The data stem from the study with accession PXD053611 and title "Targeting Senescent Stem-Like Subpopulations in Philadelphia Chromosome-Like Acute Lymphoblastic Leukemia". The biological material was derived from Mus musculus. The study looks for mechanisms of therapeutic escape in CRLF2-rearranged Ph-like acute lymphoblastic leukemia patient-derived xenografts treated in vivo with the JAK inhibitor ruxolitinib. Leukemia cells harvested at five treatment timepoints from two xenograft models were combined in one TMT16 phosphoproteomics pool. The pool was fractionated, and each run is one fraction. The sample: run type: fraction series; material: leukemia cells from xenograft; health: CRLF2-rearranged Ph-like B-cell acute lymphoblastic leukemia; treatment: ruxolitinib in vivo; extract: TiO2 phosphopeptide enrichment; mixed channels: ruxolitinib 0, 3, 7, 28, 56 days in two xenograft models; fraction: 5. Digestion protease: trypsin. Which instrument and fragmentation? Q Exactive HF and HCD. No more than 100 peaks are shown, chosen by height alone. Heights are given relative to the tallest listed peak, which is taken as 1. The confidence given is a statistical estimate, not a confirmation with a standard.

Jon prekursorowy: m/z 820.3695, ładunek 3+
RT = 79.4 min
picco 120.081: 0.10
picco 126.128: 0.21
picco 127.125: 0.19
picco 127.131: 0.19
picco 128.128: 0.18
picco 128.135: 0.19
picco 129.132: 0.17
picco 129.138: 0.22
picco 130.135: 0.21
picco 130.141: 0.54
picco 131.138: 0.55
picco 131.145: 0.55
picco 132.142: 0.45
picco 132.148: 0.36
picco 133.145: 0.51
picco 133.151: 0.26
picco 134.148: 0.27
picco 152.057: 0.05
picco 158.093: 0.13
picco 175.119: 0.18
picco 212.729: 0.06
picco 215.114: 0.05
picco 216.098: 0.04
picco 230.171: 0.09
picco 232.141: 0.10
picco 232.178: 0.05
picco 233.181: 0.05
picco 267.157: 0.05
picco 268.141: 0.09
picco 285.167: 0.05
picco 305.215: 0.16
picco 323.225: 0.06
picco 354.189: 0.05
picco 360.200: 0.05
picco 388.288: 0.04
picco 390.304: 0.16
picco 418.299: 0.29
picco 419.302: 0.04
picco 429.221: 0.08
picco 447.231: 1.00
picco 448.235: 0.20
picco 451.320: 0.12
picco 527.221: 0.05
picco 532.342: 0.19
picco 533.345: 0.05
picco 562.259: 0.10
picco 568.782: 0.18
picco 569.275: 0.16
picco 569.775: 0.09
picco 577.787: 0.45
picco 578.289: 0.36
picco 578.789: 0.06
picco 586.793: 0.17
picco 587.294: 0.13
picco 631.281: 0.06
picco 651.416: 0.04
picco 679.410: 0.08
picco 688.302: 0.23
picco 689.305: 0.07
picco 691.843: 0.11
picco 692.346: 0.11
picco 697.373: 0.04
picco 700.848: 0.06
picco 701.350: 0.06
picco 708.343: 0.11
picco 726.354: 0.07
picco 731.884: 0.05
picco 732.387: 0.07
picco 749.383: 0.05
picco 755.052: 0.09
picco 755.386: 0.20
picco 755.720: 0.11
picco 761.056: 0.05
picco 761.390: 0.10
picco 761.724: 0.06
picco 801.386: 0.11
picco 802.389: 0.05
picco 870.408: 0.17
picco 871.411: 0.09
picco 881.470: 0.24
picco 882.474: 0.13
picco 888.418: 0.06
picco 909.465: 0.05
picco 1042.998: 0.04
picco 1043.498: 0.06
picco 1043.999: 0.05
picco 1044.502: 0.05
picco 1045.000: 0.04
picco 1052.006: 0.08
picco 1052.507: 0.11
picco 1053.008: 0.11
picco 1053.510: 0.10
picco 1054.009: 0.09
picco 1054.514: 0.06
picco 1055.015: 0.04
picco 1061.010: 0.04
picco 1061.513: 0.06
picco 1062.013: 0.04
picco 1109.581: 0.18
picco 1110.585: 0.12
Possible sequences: {"(tmtpro)-INFSDLDQRS(ph)IGS(ph)DSQGR": "98%"}
Mods: a TMTpro tag on the N-terminus, phosphorylation on S10 and phosphorylation on S13; Chemical formula: C89[13C]7H158N28[15N]2O41P2; Calculated mass: 2458.0852 Da; Precursor mass error: +0.6 ppm; Share of listed intensity explained: 66%; Cleavages seen: 11 of 17; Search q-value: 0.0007; Protein match: Pericentriolar material 1 protein (Pcm1, Q9R0L6); Position in protein: 107-124; Observed mass: 2458.087 Da
Peaks accounted for: 175.119 y1 +R, 232.141 y2 +G, 360.200 y3 +Q, 447.231 y4 +S, 562.259 y5 +D, 418.299 b1 +(tmtpro)-I, 532.342 b2 +N, 679.410 b3 +F, 881.470 b5 +SD, 1109.581 b7 +LD, 697.373 b9++ +QR, 158.093 y1-NH3, 215.114 y2-NH3, 429.221 y4-H2O, 631.281 y6-H3PO4, 688.302 y7-H3PO4, 801.386 y8-H3PO4, 731.884 b10-H3PO4++, 390.304 a1, 651.416 a3, 216.098 int SQ, 285.167 int QR, 120.081 F immonium, 305.215 tag ion, 126.128 tag reporter, 127.125 tag reporter, 127.131 tag reporter, 128.128 tag reporter, 128.135 tag reporter, 129.132 tag reporter, 129.138 tag reporter, 130.135 tag reporter, 130.141 tag reporter, 131.138 tag reporter, 131.145 tag reporter, 132.142 tag reporter, 132.148 tag reporter, 133.145 tag reporter, 133.151 tag reporter, 134.148 tag reporter, 419.302 b1 isotope, 448.235 y4 isotope, 533.345 b2 isotope, 689.305 y7-H3PO4 isotope, 732.387 b10-H3PO4++ isotope, 802.389 y8-H3PO4 isotope, 882.474 b5 isotope, 1110.585 b7 isotope